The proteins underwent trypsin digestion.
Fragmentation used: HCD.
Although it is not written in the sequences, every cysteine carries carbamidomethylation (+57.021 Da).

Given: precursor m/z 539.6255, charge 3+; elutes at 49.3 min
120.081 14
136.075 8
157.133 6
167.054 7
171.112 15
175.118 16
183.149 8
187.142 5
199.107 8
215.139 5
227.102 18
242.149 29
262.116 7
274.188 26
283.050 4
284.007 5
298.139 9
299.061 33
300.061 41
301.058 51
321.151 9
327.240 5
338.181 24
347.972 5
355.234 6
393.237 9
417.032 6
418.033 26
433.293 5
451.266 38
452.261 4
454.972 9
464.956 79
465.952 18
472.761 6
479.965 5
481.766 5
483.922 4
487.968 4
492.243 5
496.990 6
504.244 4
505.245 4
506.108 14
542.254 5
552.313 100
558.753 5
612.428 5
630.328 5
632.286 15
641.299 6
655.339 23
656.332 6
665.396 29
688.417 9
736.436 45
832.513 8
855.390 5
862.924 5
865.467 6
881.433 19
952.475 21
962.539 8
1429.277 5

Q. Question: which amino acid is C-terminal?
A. Arginine, R.

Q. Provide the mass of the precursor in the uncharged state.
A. Take the m/z, subtract 1.00728, multiply what remains by 3, and you get 1615.855 Da.

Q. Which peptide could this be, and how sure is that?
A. LGALQGDPEALTLYR [0.99]

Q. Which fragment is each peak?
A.
552.313 → y4
736.436 → y6
451.266 → y3
665.396 → y5
242.149 → b3
338.181 → y2
655.339 → b7
952.475 → b10
881.433 → b9
227.102 → PE internal
175.118 → y1
171.112 → b2
298.139 → PEA internal
321.151 → y2-NH3
136.075 → immonium Y
199.107 → PE-CO internal
962.539 → y8
472.761 → y8-H2O(2+)
355.234 → b4
865.467 → y7
187.142 → LT-CO internal
215.139 → LT internal
481.766 → y8(2+)
327.240 → a4